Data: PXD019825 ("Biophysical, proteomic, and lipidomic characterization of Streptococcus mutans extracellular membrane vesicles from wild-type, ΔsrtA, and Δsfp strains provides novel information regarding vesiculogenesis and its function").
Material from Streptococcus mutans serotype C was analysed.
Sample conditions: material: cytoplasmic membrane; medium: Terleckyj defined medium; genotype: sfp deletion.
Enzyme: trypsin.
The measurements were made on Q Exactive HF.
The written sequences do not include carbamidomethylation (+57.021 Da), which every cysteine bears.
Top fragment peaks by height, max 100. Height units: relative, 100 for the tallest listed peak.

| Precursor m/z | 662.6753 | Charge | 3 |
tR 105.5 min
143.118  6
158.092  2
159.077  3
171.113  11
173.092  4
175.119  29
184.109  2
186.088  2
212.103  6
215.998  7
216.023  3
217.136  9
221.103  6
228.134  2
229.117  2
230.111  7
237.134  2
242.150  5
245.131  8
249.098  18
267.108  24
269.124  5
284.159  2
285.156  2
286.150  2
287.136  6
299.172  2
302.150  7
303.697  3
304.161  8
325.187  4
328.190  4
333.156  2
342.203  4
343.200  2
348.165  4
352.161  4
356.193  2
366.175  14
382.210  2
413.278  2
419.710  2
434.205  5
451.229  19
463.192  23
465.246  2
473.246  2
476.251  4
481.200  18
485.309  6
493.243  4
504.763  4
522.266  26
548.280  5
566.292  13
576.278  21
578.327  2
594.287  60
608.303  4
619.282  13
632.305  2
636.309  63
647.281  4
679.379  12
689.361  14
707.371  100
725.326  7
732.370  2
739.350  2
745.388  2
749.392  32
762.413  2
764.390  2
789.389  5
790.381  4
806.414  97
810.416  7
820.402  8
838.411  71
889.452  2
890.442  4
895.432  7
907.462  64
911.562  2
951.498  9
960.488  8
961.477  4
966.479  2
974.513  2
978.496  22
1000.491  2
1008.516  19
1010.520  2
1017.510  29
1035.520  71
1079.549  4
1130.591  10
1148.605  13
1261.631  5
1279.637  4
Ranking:
  EHVDLIMLGATGLNAFER [very high]
Modified residues: none | Calculated mass: 1985.0040 Da | Precursor error: +0.0 ppm | Explained intensity: 91% | Bond coverage: 16 of 17 | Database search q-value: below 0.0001 | From protein: Universal stress protein (IGS65_009305, A0AAX1K329) | Taxon: Streptococcus mutans | Measured neutral mass: 1985.004 Da
Interpreted peaks: y1 at 175.119 | y2 at 304.161 | y3 at 451.229 | y4 at 522.266 | y5 at 636.309 | y6 at 749.392 | y7 at 806.414 | y8 at 907.462 | y9 at 978.496 | y10 at 1035.520 | y11 at 1148.605 | y12 at 1279.637 | b2 at 267.108 | b3 at 366.175 | b4 at 481.200 | b5 at 594.287 | b6 at 707.371 | b7 at 838.411 | b7++ at 419.710 | b8 at 951.498 | b8++ at 476.251 | b9 at 1008.516 | b9++ at 504.763 | b10 at 1079.549 | y1-NH3 at 158.092 | y2-H2O at 286.150 | y2-NH3 at 287.136 | y3-NH3 at 434.205 | y5-NH3 at 619.282 | y6-NH3 at 732.370 | y7-NH3 at 789.389 | y8-H2O at 889.452 | y8-NH3 at 890.442 | y9-H2O at 960.488 | y9-NH3 at 961.477 | y10-H2O at 1017.510 | y11-H2O at 1130.591 | y11-NH3++ at 566.292 | y12-H2O at 1261.631 | b2-H2O at 249.098 | b3-H2O at 348.165 | b4-H2O at 463.192 | b5-H2O at 576.278 | b6-H2O at 689.361 | b7-H2O at 820.402 | a6 at 679.379 | a7 at 810.416 | LG-CO internal at 143.118 | TG internal at 159.077 | LG internal at 171.113 | AT internal at 173.092 | NA internal at 186.088 | GAT-H2O internal at 212.103 | IM-CO internal at 217.136 | LN internal at 228.134 | DL internal at 229.117 | GAT internal at 230.111 | HV internal at 237.134 | LGA internal at 242.150 | IM internal at 245.131 | GLN internal at 285.156 | LNA internal at 299.172 | MLG internal at 302.150 | NAF internal at 333.156 | DLI internal at 342.203 | LGAT internal at 343.200 | HVD internal at 352.161 | GLNA internal at 356.193 | HVDL internal at 465.246